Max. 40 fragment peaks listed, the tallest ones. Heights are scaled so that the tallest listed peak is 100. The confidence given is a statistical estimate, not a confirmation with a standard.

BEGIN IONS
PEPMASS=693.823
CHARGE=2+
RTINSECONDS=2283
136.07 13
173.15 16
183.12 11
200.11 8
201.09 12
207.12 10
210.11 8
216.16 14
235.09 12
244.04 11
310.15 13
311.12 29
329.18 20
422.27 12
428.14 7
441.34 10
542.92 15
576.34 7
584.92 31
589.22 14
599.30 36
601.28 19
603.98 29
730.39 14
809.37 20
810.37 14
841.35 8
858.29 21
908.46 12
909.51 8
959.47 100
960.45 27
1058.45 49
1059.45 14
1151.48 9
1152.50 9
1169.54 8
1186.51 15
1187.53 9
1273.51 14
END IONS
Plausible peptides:
#1 LSQVTQEC[+57.0215]MYK - secure
Elemental formula: C58H95N15O20S2
Calculated monoisotopic mass: 1385.6319 Da
Explained intensity: 63%
Bonds covered: 9 of 10
Fragment matches:
136.07: Imm-Y
173.15: a2
183.12: b2-H2O
201.09: b2
310.15: y2
311.12: b3-H2O
329.18: b3
428.14: b4
441.34: y3
584.92: y9-H2O++
601.28: y4
730.39: y5
841.35: y6-NH3
858.29: y6
959.47: y7
960.45: y7 isotope
1058.45: y8
1169.54: y9-NH3
1186.51: y9
1187.53: y9 isotope
1273.51: y10

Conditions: The protein sample was treated with trypsin for digestion. Instrument: Orbitrap Fusion, HCD. Expect fragment mass errors of up to 0.5 m/z.